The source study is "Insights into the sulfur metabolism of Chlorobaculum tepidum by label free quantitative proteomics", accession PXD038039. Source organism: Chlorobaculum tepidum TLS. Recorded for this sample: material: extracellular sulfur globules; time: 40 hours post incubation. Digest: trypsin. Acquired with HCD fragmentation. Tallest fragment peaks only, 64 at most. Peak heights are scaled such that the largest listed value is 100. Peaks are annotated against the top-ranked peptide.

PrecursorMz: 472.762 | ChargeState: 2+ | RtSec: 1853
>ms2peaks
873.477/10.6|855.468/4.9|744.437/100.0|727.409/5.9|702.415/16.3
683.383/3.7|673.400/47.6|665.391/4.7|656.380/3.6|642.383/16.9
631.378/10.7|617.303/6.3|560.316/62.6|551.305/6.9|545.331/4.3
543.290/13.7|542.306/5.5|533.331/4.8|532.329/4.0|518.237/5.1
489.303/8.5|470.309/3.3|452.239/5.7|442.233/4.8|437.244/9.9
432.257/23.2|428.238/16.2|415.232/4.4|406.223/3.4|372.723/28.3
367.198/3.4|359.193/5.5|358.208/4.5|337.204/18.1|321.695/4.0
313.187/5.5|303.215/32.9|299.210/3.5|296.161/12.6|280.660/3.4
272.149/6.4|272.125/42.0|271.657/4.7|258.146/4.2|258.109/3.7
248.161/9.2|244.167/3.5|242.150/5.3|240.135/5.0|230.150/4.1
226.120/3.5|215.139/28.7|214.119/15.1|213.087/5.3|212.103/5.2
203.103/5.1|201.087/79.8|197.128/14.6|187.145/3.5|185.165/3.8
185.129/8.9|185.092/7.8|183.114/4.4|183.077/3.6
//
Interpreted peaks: [(303.215, "y2"), (432.257, "y3"), (560.316, "y4"), (280.660, "y4++"), (673.400, "y5"), (337.204, "y5++"), (744.437, "y6"), (372.723, "y6++"), (873.477, "y7"), (437.244, "y7++"), (201.087, "b2"), (272.125, "b3"), (415.232, "y3-NH3"), (542.306, "y4-H2O"), (543.290, "y4-NH3"), (271.657, "y4-H2O++"), (272.149, "y4-NH3++"), (656.380, "y5-NH3"), (727.409, "y6-NH3"), (855.468, "y7-H2O"), (428.238, "y7-H2O++"), (183.077, "b2-H2O"), (367.198, "b4-H2O"), (185.129, "internal AL"), (230.150, "internal EK-CO"), (240.135, "internal EK-H2O"), (242.150, "internal LQ"), (258.109, "internal QE"), (258.146, "internal EK"), (313.187, "internal ALQ"), (442.233, "internal EALQ")]
Possible peptides:
#1 AEALQEKR: firm
Chemical formula: C39H69N13O14
Calculated monoisotopic mass: 943.5087 Da
Matched intensity: 70%
Bond coverage: 6 of 7
From protein: Elongation factor G (fusA-1, Q8KAG9)
Location: 691-698
Precursor neutral mass: 943.509 Da